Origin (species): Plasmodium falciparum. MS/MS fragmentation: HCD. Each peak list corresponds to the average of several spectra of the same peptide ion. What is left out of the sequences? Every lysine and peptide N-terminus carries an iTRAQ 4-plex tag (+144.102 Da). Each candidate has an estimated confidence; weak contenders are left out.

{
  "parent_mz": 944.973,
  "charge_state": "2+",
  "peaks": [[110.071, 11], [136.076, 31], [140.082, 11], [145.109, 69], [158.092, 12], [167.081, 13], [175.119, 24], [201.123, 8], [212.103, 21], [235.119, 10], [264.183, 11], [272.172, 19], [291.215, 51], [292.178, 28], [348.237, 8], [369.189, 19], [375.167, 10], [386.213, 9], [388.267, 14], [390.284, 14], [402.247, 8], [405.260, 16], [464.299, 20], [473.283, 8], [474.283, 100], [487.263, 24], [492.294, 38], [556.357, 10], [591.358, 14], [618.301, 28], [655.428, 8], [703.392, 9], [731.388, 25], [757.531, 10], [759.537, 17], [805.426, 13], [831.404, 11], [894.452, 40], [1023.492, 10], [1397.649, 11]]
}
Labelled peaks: b3-H2O+ 474.283 | cleaved tag 145.109 | y7+ 894.452 | b3+ 492.294 | Y immonium 136.076 | b1+ 292.178 | y5+ 618.301 | y6+ 731.388 | y4+ 487.263 | y1+ 175.119 | internal PN 212.103 | a3+ 464.299 | y3-NH3+ 369.189 | y2+ 272.172 | b2+ 405.260 | y1-NH3+ 158.092 | a1+ 264.183 | y11+ 1397.649 | internal PNY 375.167 | y8+ 1023.492 | y3+ 386.213 | b5+ 703.392 | internal IS 201.123
Assignment: FISPNYEYLMTNPR - 99%
Modified residues: only the fixed ones; Theoretical neutral mass: 1887.9311 Da; Share of listed intensity explained: 72%; Bonds covered: 12 of 13; Residues whose order the peaks leave open: P4-N5